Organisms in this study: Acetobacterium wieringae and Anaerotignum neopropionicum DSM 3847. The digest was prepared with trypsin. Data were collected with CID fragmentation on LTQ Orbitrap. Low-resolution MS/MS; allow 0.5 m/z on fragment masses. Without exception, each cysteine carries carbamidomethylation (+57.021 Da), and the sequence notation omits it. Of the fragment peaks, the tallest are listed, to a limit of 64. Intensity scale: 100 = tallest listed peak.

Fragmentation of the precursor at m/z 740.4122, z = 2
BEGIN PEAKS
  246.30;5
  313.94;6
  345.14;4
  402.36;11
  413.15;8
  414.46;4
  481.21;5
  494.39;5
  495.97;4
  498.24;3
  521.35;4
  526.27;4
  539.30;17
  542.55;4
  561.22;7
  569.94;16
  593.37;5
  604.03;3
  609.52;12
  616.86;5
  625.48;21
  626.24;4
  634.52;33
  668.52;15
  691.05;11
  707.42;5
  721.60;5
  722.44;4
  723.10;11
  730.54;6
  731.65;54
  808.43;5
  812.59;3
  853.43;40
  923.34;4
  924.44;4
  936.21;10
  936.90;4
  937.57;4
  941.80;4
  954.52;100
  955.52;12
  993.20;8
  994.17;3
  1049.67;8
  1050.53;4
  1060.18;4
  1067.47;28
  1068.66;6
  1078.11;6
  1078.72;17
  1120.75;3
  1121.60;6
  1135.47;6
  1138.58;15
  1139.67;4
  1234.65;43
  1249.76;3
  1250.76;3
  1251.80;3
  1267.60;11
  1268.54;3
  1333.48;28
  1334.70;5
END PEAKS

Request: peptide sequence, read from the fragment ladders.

The precursor has m/z 740.4122 and charge 2+, which gives a neutral mass of 1478.810 Da.

Here is the y series, read from the C-terminus and starting from water plus a proton (19.018):
y2 246.30: +227.28 = a gap that could be A + R, or K/Q + V, or L/I + N
y3 345.14: +98.84 = V
y4 402.36: +57.22 = G
y5 539.30: +136.94 = H
y6 668.52: +129.22 = E
y8 853.43: +184.91 = a gap that could be A + N, or G + K/Q
y9 954.52: +101.09 = T
y10 1067.47: +112.95 = L/I
y11 1138.58: +71.11 = A
y12 1267.60: +129.02 = E
Last y ion to MH+: 212.22 = a gap that could be D + P, or L/I + V

b ladder, starting at 1.007 for a proton, read from the N-terminus:
b ion 413.15: +412.14 = a stretch of undetermined residues
b ion 526.27: +113.12 = L/I
b ion 812.59: +286.32 = a stretch of undetermined residues
b ion 1078.72: +266.13 = a gap that could be E + H
b ion 1135.47: +56.75 = G
b ion 1234.65: +99.18 = V
b ion 1333.48: +98.83 = V
From: last b ion; to: whole peptide (MH+ - H2O); difference: 128.33 = K/Q

That gives (212.22 Da)EALT(184.91 Da)EHGVV(K/Q); these steps do not settle the rest. L stands for leucine or isoleucine, which have the same mass.

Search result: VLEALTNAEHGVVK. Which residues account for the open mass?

VL accounts for the 212.22 gap (calc. 212.152).
NA accounts for the 184.91 gap (calc. 185.080).
Whole peptide: calculated 1478.809 Da, measured 1478.810.

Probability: 0.99
Ion assignments: y2 at 246.30, y3 at 345.14, y4 at 402.36, b4 at 413.15, a5 at 498.24, y5-18 at 521.35, b5 at 526.27, y5 at 539.30, y11(2+) at 569.94, b6-18 or b12-17(2+) at 609.52, y12-18(2+) at 625.48, y12(2+) at 634.52, y6 at 668.52, y13(2+) at 691.05, precursor-18(2+) at 731.65, b8 at 812.59, y8 at 853.43, b9-18 at 923.34, y9-17 at 937.57, y9 at 954.52, y9 M+1 at 955.52, y10-18 at 1049.67, y10 at 1067.47, y10 M+1 at 1068.66, b10 at 1078.72, y11-17 at 1121.60, b11 at 1135.47, y11 at 1138.58, y11 M+1 at 1139.67, b12 at 1234.65, y12-18 at 1249.76, y12 at 1267.60, y12 M+1 at 1268.54, b13 at 1333.48